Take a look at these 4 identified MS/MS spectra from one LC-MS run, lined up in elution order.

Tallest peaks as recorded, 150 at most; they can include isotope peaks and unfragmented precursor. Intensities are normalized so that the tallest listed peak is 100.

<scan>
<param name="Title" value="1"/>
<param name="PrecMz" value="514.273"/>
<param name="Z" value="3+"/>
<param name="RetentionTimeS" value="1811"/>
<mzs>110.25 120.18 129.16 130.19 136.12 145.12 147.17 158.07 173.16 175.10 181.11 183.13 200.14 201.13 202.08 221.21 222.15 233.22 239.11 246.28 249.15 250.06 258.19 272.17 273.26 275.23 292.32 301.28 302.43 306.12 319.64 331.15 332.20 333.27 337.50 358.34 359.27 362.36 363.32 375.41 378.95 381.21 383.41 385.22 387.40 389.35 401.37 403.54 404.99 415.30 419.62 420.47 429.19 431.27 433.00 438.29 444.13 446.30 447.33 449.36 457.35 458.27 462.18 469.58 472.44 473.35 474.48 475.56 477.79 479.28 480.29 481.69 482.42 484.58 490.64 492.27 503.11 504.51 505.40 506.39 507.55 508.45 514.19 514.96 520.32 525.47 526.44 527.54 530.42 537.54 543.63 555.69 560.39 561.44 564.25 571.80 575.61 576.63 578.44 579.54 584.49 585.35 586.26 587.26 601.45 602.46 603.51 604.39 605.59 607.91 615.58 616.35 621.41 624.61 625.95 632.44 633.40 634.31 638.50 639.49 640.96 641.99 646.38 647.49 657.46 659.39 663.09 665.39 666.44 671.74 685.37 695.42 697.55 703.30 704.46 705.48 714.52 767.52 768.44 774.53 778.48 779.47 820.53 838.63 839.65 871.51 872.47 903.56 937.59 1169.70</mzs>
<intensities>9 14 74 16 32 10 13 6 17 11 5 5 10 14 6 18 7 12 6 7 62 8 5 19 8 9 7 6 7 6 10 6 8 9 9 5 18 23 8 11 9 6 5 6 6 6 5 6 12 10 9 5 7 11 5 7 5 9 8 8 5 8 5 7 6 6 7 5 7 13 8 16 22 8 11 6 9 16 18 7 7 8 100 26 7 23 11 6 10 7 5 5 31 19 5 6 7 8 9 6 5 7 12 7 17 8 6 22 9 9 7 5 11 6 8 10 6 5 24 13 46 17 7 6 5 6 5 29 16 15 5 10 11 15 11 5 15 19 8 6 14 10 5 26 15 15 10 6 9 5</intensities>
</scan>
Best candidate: AKTACEVAEISYKK, probability 0.90
What each peak is:
147.17,y1
275.23,y2
438.29,y3
525.47,y4
638.50,y5
767.52,y6
838.63,y7
937.59,y8
469.58,y8 2+
1169.70,y10
585.35,y10 2+
200.14,b2
301.28,b3
604.39,b6
774.53,b8
903.56,b9
129.16,y1-H2O
258.19,y2-NH3
820.53,y7-H2O
183.13,b2-NH3
457.35,b5-H2O
458.27,b5-NH3
136.12,immonium Y
639.49,y5 M+1
768.44,y6 M+1
839.65,y7 M+1

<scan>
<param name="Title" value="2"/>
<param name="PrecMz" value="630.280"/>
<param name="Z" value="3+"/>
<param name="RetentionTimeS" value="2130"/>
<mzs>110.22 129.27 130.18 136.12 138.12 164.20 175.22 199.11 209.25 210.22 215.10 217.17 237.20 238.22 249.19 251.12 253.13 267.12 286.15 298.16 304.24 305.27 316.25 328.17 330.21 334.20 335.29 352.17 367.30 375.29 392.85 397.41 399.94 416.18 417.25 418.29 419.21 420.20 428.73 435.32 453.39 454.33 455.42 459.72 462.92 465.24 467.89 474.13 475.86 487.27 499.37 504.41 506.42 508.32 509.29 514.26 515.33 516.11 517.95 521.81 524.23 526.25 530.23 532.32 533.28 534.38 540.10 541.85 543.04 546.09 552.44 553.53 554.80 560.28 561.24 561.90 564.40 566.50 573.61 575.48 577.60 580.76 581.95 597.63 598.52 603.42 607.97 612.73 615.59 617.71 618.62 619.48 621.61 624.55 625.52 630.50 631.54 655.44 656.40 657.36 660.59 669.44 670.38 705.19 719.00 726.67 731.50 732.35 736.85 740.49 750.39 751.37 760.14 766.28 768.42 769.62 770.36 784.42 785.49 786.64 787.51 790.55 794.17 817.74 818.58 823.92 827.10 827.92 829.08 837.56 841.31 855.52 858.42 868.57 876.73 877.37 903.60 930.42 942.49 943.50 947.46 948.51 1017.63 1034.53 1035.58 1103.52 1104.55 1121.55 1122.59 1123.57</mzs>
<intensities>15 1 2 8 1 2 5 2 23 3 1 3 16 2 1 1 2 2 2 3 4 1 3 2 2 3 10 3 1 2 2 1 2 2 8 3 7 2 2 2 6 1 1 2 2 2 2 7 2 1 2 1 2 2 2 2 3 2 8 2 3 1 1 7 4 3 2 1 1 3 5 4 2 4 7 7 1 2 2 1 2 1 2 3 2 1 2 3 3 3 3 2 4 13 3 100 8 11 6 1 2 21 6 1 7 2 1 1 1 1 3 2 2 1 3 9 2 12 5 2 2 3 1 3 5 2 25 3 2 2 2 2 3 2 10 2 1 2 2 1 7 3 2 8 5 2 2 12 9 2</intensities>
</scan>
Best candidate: HVDTVCISSYDHDNQR, probability 0.90
What each peak is:
175.22,y1
417.25,y3
532.32,y4
669.44,y5
335.29,y5 2+
784.42,y6
392.85,y6 2+
947.46,y7
1034.53,y8
517.95,y8 2+
1121.55,y9
561.24,y9 2+
719.00,y12 2+
769.62,y13 2+
827.10,y14 2+
876.73,y15 2+
237.20,b2
352.17,b3
655.44,b6
768.42,b7
855.52,b8
942.49,b9
736.85,b13 2+
515.33,y4-NH3
930.42,y7-NH3
334.20,b3-H2O
435.32,b4-H2O
209.25,a2
624.55,precursor-H2O 3+
110.22,immonium H
136.12,immonium Y
418.29,y3 M+1
656.40,b6 M+1
785.49,y6 M+1
948.51,y7 M+1
1035.58,y8 M+1
1122.59,y9 M+1

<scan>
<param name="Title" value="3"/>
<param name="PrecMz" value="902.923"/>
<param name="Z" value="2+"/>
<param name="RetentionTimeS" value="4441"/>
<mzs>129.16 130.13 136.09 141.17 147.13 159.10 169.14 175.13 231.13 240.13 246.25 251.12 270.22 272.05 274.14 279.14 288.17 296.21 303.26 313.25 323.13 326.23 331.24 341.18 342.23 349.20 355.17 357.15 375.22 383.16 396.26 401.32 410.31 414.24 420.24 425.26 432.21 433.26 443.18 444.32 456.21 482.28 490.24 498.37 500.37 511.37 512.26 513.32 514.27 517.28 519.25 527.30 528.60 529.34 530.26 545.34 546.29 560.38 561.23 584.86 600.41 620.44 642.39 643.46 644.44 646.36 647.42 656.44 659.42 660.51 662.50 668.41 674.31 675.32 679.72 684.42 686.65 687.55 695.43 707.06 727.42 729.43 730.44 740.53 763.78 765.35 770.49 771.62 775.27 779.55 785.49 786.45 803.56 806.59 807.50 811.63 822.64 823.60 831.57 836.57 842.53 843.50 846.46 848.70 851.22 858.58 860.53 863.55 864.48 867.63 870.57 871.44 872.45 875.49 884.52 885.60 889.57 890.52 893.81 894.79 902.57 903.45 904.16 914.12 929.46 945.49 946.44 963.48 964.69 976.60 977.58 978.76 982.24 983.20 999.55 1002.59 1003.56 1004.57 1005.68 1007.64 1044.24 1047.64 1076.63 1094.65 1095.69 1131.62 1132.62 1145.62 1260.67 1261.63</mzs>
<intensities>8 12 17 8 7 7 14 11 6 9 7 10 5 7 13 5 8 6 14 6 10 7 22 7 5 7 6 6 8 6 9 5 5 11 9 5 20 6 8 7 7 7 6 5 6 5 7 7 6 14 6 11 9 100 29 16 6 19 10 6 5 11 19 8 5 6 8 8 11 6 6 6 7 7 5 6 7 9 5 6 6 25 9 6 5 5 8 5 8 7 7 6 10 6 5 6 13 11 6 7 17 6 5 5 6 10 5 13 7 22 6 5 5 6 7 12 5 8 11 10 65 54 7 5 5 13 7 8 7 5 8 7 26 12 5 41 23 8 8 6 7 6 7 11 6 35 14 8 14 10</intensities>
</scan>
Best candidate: SGETGIEEGCLSIPEQR, probability 0.90
What each peak is:
175.13,y1
303.26,y2
529.34,y4
642.39,y5
729.43,y6
842.53,y7
945.49,y8
1002.59,y9
1131.62,y10
1260.67,y11
687.55,y12 2+
274.14,b3
375.22,b4
545.34,b6
674.31,b7
860.53,b9
963.48,b10
1076.63,b11
511.37,y4-H2O
512.26,y4-NH3
357.15,b4-H2O
527.30,b6-H2O
656.44,b7-H2O
785.49,b8-H2O
1145.62,b12-H2O
246.25,a3
517.28,a6
646.36,a7
414.24,b5-H2O or y3-H2O
432.21,b5 or y3
530.26,y4 M+1
546.29,b6 M+1
643.46,y5 M+1
730.44,y6 M+1
843.50,y7 M+1
946.44,y8 M+1
1003.56,y9 M+1
1132.62,y10 M+1
1261.63,y11 M+1

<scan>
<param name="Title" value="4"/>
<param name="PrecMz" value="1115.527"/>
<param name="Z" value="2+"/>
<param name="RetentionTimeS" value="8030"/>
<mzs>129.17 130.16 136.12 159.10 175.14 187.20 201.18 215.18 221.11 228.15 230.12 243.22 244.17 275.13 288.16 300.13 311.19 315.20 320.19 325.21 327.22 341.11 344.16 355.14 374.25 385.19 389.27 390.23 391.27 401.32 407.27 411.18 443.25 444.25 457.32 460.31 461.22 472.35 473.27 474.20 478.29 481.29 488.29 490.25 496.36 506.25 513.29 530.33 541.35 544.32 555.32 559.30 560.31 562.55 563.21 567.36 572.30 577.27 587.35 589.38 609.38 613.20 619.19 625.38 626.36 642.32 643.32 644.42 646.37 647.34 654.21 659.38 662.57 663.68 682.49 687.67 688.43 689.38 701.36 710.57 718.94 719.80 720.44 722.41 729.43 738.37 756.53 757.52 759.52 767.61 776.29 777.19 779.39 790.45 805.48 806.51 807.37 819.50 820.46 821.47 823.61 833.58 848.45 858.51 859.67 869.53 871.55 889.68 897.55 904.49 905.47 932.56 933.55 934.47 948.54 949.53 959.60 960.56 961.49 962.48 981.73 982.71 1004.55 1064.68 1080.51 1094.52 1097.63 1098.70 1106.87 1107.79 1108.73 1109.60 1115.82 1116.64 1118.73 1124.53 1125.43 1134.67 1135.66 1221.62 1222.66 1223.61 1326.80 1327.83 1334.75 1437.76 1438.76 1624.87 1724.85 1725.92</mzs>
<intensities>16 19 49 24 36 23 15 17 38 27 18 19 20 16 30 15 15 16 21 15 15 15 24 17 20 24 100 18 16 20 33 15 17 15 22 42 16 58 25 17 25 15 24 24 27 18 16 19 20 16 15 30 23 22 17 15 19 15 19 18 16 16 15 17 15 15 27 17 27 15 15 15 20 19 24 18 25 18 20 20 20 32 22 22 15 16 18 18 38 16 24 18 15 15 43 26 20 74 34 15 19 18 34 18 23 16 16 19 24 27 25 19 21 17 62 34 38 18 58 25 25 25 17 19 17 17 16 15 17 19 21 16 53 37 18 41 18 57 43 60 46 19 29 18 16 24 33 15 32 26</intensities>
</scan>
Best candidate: YGVSVTDACISWEMTDALLR, probability 0.90
What each peak is:
175.14,y1
288.16,y2
401.32,y3
472.35,y4
587.35,y5
688.43,y6
819.50,y7
948.54,y8
1134.67,y9
1221.62,y10
1334.75,y11
1437.76,y12
719.80,y12 2+
1724.85,y15
221.11,b2
320.19,b3
407.27,b4
506.25,b5
722.41,b7
389.27,b4-H2O
488.29,b5-H2O
589.38,b6-H2O
478.29,a5
1106.87,precursor-H2O 2+
159.10,immonium W
390.23,b4-H2O M+1
473.27,y4 M+1
820.46,y7 M+1
949.53,y8 M+1
1135.66,y9 M+1
1222.66,y10 M+1
1725.92,y15 M+1

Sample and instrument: Protein digestion was performed with trypsin. Fragment spectra were generated by HCD and measured on Orbitrap Fusion. Fragments were measured at unit resolution, so match them within 0.5 m/z.